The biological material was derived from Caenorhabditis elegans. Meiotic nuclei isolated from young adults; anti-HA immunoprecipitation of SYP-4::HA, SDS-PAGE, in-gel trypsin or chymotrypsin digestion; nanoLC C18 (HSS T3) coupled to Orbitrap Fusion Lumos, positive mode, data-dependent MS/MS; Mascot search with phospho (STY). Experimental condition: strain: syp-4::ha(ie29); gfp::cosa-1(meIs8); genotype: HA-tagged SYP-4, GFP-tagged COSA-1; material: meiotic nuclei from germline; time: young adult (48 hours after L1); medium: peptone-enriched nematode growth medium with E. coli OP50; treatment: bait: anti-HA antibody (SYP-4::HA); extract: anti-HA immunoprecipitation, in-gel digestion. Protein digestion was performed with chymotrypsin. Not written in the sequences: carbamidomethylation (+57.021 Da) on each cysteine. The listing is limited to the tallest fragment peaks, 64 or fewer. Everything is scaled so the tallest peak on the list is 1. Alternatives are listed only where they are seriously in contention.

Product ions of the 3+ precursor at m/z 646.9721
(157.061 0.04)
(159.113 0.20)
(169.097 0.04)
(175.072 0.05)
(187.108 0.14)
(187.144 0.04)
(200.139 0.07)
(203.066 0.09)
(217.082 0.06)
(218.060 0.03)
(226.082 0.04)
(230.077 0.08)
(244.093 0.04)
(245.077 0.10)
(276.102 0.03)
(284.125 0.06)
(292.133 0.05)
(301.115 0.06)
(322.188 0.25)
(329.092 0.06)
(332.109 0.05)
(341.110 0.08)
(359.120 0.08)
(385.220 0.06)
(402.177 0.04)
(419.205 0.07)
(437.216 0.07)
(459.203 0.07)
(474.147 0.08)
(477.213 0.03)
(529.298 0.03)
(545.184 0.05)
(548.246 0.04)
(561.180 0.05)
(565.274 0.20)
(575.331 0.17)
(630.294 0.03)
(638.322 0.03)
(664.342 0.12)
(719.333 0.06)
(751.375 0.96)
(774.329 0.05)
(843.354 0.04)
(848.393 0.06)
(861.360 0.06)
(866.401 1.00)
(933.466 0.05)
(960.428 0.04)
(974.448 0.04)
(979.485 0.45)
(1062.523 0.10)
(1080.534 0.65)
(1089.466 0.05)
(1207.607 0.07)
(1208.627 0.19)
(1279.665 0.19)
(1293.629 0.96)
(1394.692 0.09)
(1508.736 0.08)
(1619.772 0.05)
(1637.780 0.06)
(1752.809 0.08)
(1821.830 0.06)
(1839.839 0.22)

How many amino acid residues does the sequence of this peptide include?
Residue count: 17.

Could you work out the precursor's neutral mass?
With 1.00728 as the proton mass, (m/z − 1.00728) × 3 = 1937.894 Da.

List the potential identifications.
VSDENDAKTLN(+0.98)SVQDRF
Confidence in the match: 99%
Other contenders: none found

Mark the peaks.
y7 866.401
y6 751.375
y9 1080.534
y8 979.485
y2 322.188
y16 1839.839
a2 159.113
y4 565.274
y11 1279.665
y10 1208.627
b2 187.108
y5 664.342
y9-H2O 1062.523
internal DE 245.077
internal SD 203.066
y12 1394.692
y13 1508.736
y15 1752.809
internal ND 230.077
internal DEN-H2O 341.110
internal DEND 474.147
internal DEN 359.120
internal AK 200.139
y3 437.216
y3-H2O 419.205
y7-H2O 848.393
b3-H2O 284.125
y16-H2O 1821.830
internal NDA 301.115
internal DE-CO 217.082
y14 1637.780
internal SDE 332.109
internal SD-CO 175.072
y14-H2O 1619.772
internal EN-H2O 226.082
y4-NH3 548.246
b2-H2O 169.097
internal EN 244.093
b9 960.428

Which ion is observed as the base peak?
m/z 866.401 is identified as y7, representing the last 7 residues (NSVQDRF), charge 1+.

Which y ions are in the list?
y2, y3, y4, y5, y6, y7, y8, y9, y10, y11, y12, y13, y14, y15 and y16.

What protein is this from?
Spliceosome RNA helicase DDX39B homolog (hel-1, Q18212), residues 387 to 403.

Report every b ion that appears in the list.
b2 and b9.